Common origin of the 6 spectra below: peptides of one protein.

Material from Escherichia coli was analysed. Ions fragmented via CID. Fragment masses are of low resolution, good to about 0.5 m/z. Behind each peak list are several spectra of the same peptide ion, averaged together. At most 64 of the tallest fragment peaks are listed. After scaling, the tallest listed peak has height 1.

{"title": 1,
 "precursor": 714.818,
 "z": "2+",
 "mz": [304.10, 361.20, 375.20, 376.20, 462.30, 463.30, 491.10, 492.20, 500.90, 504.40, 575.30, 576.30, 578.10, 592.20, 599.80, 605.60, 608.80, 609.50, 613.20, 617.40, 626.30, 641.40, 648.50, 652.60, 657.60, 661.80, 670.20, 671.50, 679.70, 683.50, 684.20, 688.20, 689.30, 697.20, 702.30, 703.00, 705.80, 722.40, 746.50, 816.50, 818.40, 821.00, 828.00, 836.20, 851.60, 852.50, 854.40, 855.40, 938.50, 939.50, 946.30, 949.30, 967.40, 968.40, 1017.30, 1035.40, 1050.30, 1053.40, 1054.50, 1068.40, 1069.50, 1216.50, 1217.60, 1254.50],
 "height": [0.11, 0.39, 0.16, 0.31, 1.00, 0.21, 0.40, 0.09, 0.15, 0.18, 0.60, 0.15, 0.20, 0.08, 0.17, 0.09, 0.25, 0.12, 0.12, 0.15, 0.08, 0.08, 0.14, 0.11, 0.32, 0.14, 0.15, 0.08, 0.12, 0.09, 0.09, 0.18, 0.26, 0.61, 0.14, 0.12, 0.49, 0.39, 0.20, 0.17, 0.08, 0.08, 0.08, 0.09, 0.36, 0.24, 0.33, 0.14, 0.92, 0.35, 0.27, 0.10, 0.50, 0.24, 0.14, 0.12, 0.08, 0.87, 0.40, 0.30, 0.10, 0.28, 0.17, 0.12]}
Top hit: DPYDSEFITGER
P(correct): 99%
Not ruled out: none found
Annotated peaks:
| m/z | ion |
|---|---|
| 304.10 | y2 |
| 361.20 | y3 |
| 376.20 | b3 |
| 462.30 | y4 |
| 463.30 | y4 isotope |
| 491.10 | b4 |
| 492.20 | b4 isotope |
| 575.30 | y5 |
| 576.30 | y5 isotope |
| 578.10 | b5 |
| 608.80 | y10 2+ |
| 657.60 | y11 2+ |
| 689.30 | b6-H2O |
| 705.80 | p-H2O 2+ |
| 722.40 | y6 |
| 836.20 | b7-H2O |
| 851.60 | y7 |
| 852.50 | y7 isotope |
| 854.40 | b7 |
| 855.40 | b7 isotope |
| 938.50 | y8 |
| 939.50 | y8 isotope |
| 949.30 | b8-H2O |
| 967.40 | b8 |
| 968.40 | b8 isotope |
| 1035.40 | y9-H2O |
| 1050.30 | b9-H2O |
| 1053.40 | y9 |
| 1054.50 | y9 isotope |
| 1068.40 | b9 |
| 1069.50 | b9 isotope |
| 1216.50 | y10 |
| 1217.60 | y10 isotope |
| 1254.50 | b11 |

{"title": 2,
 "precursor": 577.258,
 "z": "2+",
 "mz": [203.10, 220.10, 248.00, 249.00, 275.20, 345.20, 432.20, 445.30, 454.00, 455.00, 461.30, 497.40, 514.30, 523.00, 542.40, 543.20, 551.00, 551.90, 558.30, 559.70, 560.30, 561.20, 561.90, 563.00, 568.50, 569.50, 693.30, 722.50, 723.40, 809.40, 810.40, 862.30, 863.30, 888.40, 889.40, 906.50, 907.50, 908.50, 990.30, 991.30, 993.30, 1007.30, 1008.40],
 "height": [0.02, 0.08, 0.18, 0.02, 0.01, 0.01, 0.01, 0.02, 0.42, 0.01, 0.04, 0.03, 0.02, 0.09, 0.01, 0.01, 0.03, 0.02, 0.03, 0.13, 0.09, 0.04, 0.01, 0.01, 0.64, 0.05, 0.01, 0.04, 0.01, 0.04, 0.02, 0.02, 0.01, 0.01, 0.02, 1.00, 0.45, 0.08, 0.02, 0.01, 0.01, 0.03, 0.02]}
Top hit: C[Carbamidomethyl]SPSFNWQK
P(correct): 99%
Not ruled out: none found
Annotated peaks:
| m/z | ion |
|---|---|
| 220.10 | a2 |
| 248.00 | b2 |
| 454.00 | y7 2+ |
| 461.30 | y3 |
| 497.40 | y8 2+ |
| 558.30 | y4-NH3 |
| 568.50 | p-H2O 2+ |
| 722.50 | y5 |
| 723.40 | y5 isotope |
| 809.40 | y6 |
| 810.40 | y6 isotope |
| 862.30 | b7-NH3 |
| 863.30 | b7-NH3 isotope |
| 906.50 | y7 |
| 907.50 | y7 isotope |
| 990.30 | b8-NH3 |
| 991.30 | b8-NH3 isotope |
| 1007.30 | b8 |
| 1008.40 | b8 isotope |

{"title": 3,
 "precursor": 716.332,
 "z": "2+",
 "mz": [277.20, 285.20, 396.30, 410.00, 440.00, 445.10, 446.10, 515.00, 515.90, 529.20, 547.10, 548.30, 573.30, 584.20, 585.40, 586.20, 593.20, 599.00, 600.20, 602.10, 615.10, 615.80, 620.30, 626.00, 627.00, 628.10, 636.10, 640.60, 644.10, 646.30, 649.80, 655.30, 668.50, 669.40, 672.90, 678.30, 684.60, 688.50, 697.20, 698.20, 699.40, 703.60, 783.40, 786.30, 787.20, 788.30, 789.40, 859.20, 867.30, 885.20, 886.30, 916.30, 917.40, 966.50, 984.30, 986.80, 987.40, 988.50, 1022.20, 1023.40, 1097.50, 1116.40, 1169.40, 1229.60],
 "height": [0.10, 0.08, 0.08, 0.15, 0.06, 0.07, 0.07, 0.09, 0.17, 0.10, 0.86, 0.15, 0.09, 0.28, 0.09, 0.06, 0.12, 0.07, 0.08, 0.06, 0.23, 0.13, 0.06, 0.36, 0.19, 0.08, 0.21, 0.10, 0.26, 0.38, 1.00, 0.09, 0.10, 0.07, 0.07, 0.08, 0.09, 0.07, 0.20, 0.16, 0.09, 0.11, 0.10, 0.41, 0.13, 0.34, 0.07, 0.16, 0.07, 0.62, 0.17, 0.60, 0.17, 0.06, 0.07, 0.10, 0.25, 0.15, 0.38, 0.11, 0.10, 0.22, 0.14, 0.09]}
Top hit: AMIEAGAAAVHFED
P(correct): 99%
Not ruled out: none found
Annotated peaks:
| m/z | ion |
|---|---|
| 410.00 | y3 |
| 445.10 | b4 |
| 515.90 | b5 |
| 547.10 | y4 |
| 573.30 | b6 |
| 615.10 | y12 2+ |
| 644.10 | b7 |
| 646.30 | y5 |
| 649.80 | b13 2+ |
| 697.20 | b8-H2O |
| 786.30 | b9 |
| 787.20 | b9 isotope |
| 788.30 | y7 |
| 789.40 | y7 isotope |
| 859.20 | y8 |
| 867.30 | b10-H2O |
| 885.20 | b10 |
| 886.30 | b10 isotope |
| 916.30 | y9 |
| 917.40 | y9 isotope |
| 987.40 | y10 |
| 988.50 | y10 isotope |
| 1022.20 | b11 |
| 1116.40 | y11 |
| 1169.40 | b12 |
| 1229.60 | y12 |

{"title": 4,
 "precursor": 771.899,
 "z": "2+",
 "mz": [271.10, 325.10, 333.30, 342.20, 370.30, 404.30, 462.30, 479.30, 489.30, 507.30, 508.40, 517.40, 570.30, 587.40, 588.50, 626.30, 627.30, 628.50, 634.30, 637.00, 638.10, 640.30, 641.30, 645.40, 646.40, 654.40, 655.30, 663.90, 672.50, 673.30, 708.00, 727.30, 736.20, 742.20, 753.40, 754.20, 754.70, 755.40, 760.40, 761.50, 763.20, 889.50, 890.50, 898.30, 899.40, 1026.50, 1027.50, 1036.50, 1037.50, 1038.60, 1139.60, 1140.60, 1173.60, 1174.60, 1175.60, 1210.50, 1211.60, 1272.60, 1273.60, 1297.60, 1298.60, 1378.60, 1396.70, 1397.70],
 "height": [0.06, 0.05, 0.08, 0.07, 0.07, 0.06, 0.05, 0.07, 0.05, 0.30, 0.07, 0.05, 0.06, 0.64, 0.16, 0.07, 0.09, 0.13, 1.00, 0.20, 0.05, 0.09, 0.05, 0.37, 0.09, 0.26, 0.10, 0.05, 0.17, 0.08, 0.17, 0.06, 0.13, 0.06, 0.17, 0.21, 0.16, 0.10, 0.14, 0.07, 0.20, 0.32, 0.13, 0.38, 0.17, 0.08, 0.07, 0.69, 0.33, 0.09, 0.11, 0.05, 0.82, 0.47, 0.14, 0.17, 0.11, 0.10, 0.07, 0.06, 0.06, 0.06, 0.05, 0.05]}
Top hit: GAAAVHFEDQLASVK
P(correct): 99%
Not ruled out: none found
Annotated peaks:
| m/z | ion |
|---|---|
| 271.10 | b4 |
| 333.30 | y3 |
| 342.20 | a5 |
| 370.30 | b5 |
| 404.30 | y4 |
| 479.30 | a6 |
| 489.30 | b6-H2O |
| 507.30 | b6 |
| 508.40 | b6 isotope |
| 517.40 | y5 |
| 570.30 | b11 2+ |
| 587.40 | y10 2+ |
| 626.30 | a7 |
| 627.30 | y6-H2O |
| 637.00 | y11 2+ |
| 645.40 | y6 |
| 646.40 | y6 isotope |
| 654.40 | b7 |
| 655.30 | b7 isotope |
| 672.50 | y12 2+ |
| 708.00 | y13 2+ |
| 760.40 | y7 |
| 761.50 | y7 isotope |
| 763.20 | p-H2O 2+ |
| 889.50 | y8 |
| 890.50 | y8 isotope |
| 898.30 | b9 |
| 899.40 | b9 isotope |
| 1026.50 | b10 |
| 1036.50 | y9 |
| 1037.50 | y9 isotope |
| 1139.60 | b11 |
| 1140.60 | b11 isotope |
| 1173.60 | y10 |
| 1174.60 | y10 isotope |
| 1210.50 | b12 |
| 1211.60 | b12 isotope |
| 1272.60 | y11 |
| 1273.60 | y11 isotope |
| 1297.60 | b13 |
| 1298.60 | b13 isotope |
| 1378.60 | b14-H2O |

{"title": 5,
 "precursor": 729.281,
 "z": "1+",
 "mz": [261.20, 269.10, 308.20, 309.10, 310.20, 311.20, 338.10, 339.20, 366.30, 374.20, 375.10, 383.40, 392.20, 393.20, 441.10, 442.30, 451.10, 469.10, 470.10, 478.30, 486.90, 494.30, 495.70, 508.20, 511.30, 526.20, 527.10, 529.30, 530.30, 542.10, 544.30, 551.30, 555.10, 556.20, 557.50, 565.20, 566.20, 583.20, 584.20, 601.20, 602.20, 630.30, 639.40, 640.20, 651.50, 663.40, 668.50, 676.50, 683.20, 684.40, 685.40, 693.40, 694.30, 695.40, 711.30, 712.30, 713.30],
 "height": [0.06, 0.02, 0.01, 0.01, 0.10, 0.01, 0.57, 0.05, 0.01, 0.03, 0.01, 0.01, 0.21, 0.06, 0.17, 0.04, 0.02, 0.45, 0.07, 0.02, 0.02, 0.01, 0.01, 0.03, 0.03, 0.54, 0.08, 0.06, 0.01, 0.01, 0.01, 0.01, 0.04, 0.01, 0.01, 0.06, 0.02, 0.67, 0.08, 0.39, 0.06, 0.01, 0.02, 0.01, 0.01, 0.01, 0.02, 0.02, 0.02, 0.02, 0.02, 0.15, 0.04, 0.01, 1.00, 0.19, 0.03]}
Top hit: C[Pyro-carbamidomethyl]GHMGGK
P(correct): 99%
Not ruled out: none found
Annotated peaks:
| m/z | ion |
|---|---|
| 310.20 | a3 |
| 338.10 | b3 |
| 392.20 | y4 |
| 393.20 | y4 isotope |
| 441.10 | a4 |
| 451.10 | b4-H2O |
| 469.10 | b4 |
| 470.10 | b4 isotope |
| 508.20 | b5-H2O |
| 526.20 | b5 |
| 527.10 | b5 isotope |
| 529.30 | y5 |
| 530.30 | y5 isotope |
| 565.20 | b6-H2O |
| 566.20 | b6-H2O isotope |
| 583.20 | b6 |
| 584.20 | b6 isotope |
| 711.30 | p-H2O |

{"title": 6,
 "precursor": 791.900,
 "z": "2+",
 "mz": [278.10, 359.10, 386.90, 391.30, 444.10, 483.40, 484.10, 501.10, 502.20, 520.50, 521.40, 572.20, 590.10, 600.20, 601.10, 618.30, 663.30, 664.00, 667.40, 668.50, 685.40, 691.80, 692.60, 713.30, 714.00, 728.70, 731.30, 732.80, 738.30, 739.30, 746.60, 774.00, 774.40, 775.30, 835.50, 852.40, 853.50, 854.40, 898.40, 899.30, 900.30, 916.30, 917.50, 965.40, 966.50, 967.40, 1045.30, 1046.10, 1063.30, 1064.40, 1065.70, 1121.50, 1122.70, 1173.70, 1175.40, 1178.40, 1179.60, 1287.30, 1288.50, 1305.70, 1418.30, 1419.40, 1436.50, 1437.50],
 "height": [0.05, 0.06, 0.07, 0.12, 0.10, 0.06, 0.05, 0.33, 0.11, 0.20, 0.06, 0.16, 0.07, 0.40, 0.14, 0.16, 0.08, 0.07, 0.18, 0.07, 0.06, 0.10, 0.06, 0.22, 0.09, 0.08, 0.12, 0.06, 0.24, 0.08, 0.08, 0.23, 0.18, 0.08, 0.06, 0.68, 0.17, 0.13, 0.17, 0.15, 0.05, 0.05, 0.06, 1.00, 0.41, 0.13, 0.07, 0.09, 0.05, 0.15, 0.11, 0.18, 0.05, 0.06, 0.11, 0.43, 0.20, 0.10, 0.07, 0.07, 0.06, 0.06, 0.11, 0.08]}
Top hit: EAGFGGVLNAFELMK
P(correct): 99%
Not ruled out: none found
Annotated peaks:
| m/z | ion |
|---|---|
| 278.10 | y2 |
| 391.30 | y3 |
| 444.10 | b5-H2O |
| 483.40 | y8 2+ |
| 501.10 | b6-H2O |
| 502.20 | b6-H2O isotope |
| 520.50 | y4 |
| 521.40 | y4 isotope |
| 600.20 | b7-H2O |
| 601.10 | b7-H2O isotope |
| 618.30 | b7 |
| 663.30 | y12 2+ |
| 667.40 | y5 |
| 668.50 | y5 isotope |
| 691.80 | y13 2+ |
| 713.30 | b8-H2O |
| 731.30 | b8 |
| 738.30 | y6 |
| 739.30 | y6 isotope |
| 852.40 | y7 |
| 853.50 | y7 isotope |
| 898.40 | b10-H2O |
| 916.30 | b10 |
| 965.40 | y8 |
| 966.50 | y8 isotope |
| 1045.30 | b11-H2O |
| 1063.30 | b11 |
| 1064.40 | y9 |
| 1121.50 | y10 |
| 1122.70 | y10 isotope |
| 1175.40 | b12-NH3 |
| 1178.40 | y11 |
| 1179.60 | y11 isotope |
| 1305.70 | b13 |
| 1436.50 | b14 |
| 1437.50 | b14 isotope |

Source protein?
Isocitrate lyase (aceA, P0A9G6).

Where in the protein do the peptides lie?
EAGFGGVLNAFELMK (159-173), AMIEAGAAAVHFED (174-187), GAAAVHFEDQLASVK (179-193), CGHMGGK (195-201), DPYDSEFITGER (246-257), CSPSFNWQK (318-326).

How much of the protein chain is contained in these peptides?
Residue count: 63 covered of 434 total (15%).